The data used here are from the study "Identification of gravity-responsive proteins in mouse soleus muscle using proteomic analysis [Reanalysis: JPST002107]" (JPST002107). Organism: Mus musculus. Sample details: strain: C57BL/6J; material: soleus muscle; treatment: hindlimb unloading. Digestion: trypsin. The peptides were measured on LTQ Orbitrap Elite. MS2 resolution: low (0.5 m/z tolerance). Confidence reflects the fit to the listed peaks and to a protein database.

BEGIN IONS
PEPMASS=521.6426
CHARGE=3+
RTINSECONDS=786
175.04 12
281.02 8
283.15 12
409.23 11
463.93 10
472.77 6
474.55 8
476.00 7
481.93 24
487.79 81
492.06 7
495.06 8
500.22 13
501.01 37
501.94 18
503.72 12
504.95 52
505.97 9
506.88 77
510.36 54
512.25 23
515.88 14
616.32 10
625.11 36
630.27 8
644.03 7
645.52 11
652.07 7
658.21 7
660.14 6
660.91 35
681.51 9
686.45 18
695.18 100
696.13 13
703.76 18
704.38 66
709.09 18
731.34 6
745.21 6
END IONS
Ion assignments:
| m/z | ion |
|---|---|
| 175.04 | y1 |
| 645.52 | y6 |
| 472.77 | y9^2+ |
| 704.38 | y13^2+ |
| 695.18 | b13^2+ |
| 515.88 | p-H2O^3+ |
First choice: RLVLHVLSAAQAER, probability 0.65